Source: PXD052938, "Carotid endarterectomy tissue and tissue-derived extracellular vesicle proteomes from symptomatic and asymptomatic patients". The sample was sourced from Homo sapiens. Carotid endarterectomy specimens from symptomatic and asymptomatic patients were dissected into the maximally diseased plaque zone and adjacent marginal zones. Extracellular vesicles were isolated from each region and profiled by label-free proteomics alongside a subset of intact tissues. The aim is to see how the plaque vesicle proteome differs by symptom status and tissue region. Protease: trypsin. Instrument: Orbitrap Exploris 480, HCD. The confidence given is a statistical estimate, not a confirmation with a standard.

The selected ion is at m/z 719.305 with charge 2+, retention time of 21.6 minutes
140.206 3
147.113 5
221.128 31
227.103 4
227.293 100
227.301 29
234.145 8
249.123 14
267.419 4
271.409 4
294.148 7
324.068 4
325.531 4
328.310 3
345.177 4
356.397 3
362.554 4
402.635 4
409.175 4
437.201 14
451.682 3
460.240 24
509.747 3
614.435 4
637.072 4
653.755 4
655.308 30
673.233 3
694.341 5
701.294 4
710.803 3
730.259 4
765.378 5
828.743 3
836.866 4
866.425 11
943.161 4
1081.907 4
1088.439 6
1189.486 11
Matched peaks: 147.11 is y1 | 234.15 is y2 | 460.24 is y4 | 694.34 is y6 | 765.38 is y7 | 866.43 is y8 | 1088.44 is y9 | 1189.49 is y10 | 249.12 is b2 | 673.23 is b5 | 345.18 is y3-H2O | 221.13 is a2
Match: TFTC[Cysteinyl]TAAYPESK
Probability: 0.90
Theoretical neutral mass: 1436.5952 Da | From protein: Immunoglobulin heavy constant alpha 1 (IGHA1, P01876) | Taxon: Homo sapiens | Order taken from the database: T1-F2, A7-Y8, P9-E10